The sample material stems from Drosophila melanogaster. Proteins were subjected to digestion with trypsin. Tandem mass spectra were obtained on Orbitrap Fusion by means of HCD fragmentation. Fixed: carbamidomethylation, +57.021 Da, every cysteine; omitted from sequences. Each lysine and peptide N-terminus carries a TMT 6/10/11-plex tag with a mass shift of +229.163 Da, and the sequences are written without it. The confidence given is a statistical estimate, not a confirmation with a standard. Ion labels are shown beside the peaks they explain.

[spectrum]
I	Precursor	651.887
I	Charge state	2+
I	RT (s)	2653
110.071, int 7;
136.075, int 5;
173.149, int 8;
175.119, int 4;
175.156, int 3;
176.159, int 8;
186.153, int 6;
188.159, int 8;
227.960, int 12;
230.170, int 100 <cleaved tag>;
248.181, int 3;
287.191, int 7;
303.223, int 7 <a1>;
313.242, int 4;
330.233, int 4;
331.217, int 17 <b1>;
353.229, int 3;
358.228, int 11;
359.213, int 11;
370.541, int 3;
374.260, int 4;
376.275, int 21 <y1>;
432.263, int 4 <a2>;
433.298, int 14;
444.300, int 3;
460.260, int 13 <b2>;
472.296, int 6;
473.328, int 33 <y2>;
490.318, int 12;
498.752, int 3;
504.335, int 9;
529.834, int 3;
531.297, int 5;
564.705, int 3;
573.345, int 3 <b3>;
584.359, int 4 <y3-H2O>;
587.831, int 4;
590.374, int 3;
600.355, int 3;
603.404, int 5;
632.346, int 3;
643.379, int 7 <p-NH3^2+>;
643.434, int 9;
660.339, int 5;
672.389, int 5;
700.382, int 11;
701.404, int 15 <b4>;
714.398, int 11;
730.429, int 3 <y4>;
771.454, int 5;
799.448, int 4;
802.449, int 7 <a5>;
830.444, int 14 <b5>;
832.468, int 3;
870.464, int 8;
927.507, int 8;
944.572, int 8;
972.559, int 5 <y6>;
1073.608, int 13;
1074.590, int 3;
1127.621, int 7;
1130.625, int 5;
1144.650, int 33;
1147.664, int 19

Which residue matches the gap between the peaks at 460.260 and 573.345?
Difference 113.085, in line with leucine or isoleucine (L/I) (residue mass 113.084).

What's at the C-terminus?
K (lysine).

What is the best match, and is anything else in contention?
TELQEPK
Reliability: very high